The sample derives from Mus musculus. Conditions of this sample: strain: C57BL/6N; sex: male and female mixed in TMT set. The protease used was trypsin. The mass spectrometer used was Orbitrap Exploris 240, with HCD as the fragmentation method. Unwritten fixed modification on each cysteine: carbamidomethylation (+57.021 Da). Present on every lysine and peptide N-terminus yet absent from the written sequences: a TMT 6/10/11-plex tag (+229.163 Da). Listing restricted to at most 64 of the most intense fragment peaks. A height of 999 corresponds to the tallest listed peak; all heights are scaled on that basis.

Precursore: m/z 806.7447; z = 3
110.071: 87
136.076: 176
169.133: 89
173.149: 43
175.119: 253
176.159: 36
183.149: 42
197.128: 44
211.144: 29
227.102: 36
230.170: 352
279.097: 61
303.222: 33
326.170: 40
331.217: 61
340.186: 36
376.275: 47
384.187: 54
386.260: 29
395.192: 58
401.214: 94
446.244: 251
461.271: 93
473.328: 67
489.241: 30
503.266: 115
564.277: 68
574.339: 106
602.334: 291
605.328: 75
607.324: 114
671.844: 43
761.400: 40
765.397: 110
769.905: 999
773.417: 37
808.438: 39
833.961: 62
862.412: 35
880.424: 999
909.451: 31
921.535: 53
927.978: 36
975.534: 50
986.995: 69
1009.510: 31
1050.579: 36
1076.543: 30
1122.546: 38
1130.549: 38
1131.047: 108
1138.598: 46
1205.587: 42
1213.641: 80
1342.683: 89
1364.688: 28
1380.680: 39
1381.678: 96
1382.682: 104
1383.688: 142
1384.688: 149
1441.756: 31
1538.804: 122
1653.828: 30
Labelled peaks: 175.119 is y1 | 401.214 is y3 | 564.277 is y4 | 921.535 is y5 | 461.271 is y5++ | 1050.579 is y6 | 1213.641 is y7 | 607.324 is y7++ | 1342.683 is y8 | 671.844 is y8++ | 1441.756 is y9 | 1538.804 is y10 | 769.905 is y10++ | 1653.828 is y11 | 986.995 is y14++ | 331.217 is b1 | 446.244 is b2 | 503.266 is b3 | 602.334 is b4 | 765.397 is b5 | 880.424 is b6 | 1076.543 is b8 | 1205.587 is b9 | 927.978 is b12++ | 1009.510 is b13++ | 384.187 is y3-NH3 | 862.412 is b6-H2O | 303.222 is a1 | 574.339 is a4 | 169.133 is int PV-CO | 197.128 is int PV | 227.102 is int PE | 279.097 is int YD | 326.170 is int PVE | 975.534 is int PVEYEK | 136.076 is immonium Y | 230.170 is intact tag
Rank 1: TDGVYDPVEYEKYPER [99%]
Calculated mass: 2417.2157 Da
Mass error: -1.4 ppm
Cleavages seen: 14 of 15
Protein: Alpha-aminoadipic semialdehyde synthase, mitochondrial (Aass, Q99K67)
Observed mass: 2417.212 Da